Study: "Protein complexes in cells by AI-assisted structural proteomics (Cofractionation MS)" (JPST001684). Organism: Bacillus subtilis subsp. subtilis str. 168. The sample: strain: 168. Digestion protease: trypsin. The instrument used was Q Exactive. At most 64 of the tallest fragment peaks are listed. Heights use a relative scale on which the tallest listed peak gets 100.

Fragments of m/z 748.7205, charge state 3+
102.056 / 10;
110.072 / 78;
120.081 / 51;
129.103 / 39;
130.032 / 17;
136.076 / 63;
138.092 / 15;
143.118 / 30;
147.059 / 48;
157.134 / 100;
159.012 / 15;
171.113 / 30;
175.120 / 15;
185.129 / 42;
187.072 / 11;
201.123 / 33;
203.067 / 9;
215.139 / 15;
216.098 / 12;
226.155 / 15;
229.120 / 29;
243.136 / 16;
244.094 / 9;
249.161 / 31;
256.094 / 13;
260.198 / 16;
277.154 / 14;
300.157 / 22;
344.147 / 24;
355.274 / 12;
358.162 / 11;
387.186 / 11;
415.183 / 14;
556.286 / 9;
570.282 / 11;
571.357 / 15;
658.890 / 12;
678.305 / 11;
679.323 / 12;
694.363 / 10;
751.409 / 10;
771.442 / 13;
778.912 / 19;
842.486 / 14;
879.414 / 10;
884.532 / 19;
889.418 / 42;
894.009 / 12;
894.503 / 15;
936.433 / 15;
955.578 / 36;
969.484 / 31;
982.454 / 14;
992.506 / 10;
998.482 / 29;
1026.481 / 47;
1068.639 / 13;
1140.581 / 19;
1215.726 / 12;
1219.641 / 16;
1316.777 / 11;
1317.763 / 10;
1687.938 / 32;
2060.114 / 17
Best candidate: DLDRANGFHLW[Dioxidation]VVSDNLLK - probable, 90%
Elemental formula: C100H154N28O31 | Precursor error: +2.8 ppm | Taxon: Bacillus subtilis | Neutral mass: 2243.140 Da | Order not fixed by the main ion series: D1-L2, R4-F8, V12-D15, L18-K19
Fragment annotation:
110.072 Imm-H
120.081 Imm-F
1026.481 b9
889.418 b8
129.103 y1-18
201.123 a2
998.482 a9
229.120 b2
344.147 b3
260.198 y2
936.433 b16^2+
679.323 b11^2+
355.274 y3-18
570.282 b10^2+
879.414 b15^2+